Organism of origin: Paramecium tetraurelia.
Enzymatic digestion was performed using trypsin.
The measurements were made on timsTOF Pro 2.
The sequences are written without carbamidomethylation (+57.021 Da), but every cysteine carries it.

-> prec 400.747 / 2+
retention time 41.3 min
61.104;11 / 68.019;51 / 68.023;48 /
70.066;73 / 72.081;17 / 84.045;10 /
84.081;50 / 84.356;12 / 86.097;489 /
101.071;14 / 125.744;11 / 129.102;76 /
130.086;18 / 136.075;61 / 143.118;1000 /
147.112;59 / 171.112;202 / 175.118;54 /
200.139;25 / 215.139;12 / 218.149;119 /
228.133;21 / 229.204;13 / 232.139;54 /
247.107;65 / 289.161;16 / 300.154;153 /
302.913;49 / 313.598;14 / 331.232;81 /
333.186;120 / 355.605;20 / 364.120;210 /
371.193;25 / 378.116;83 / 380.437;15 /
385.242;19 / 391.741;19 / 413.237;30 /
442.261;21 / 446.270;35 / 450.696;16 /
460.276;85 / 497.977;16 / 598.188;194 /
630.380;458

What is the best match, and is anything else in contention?
GLGLEIAK
Est. probability: 98%

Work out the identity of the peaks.
m/z 84.05: imm(E-H2O)
m/z 84.08: imm(K-NH3)
m/z 86.10: imm(L/I)
m/z 129.10: y1-H2O+
m/z 130.09: y1-NH3+
m/z 143.12: a2+
m/z 147.11: y1+
m/z 171.11: b2+
m/z 200.14: a3+
m/z 218.15: y2+
m/z 228.13: b3+
m/z 300.15: int GLE
m/z 331.23: y3+
m/z 391.74: prec-H2O++
m/z 413.24: int LGLE
m/z 442.26: y4-H2O+
m/z 460.28: y4+
m/z 630.38: y6+

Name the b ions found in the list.
b2 and b3.

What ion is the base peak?
That peak, m/z 143.118, is a2+: the first 2 residues (GL), charge 1+, minus CO.